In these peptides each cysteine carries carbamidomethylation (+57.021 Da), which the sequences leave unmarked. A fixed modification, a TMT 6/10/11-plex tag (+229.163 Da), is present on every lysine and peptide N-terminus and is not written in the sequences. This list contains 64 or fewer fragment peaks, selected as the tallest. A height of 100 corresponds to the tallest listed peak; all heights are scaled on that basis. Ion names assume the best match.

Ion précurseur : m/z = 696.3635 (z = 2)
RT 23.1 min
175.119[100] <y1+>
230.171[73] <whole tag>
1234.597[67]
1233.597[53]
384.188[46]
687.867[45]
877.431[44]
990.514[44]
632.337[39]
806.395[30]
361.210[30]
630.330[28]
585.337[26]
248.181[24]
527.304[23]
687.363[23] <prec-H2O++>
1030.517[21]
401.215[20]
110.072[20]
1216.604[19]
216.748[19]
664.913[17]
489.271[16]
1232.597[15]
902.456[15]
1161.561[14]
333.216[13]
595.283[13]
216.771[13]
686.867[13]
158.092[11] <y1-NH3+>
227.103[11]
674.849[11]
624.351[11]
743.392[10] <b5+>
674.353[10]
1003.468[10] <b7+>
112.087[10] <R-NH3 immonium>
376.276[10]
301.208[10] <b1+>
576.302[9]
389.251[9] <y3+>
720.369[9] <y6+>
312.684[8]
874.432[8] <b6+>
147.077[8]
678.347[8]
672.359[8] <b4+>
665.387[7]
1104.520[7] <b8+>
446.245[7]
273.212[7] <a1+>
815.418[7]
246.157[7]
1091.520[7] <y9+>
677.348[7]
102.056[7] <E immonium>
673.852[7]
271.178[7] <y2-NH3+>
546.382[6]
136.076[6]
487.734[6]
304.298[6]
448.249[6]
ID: ANQEAMETLR (fairly high, 90%)
Modifications: only the fixed ones | Chemical formula: C54[13C]4H99N16[15N]O20S | Calculated monoisotopic mass: 1390.7078 Da | Intensity explained: 26% | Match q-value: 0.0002
Apparently also in the isolation window: MQSTEALPER/2 at m/z 695.86, with 401.215: y3+, 489.271: b2+, 576.302: b3+, 585.337: y5+, 677.348: b4+, 806.395: b5+, 877.431: b6+, 902.456: y8+, 990.514: b7+, 1030.517: y9+, 1216.604: b9+

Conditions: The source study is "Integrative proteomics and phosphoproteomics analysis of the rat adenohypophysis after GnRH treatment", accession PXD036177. The sample comes from Rattus norvegicus. Conditions of this sample: material: adenohypophysis; multiplexed conditions: negative control and GnRH (gonadorelin) treated. enzyme=trypsin. Data were collected with HCD fragmentation on Q Exactive HF.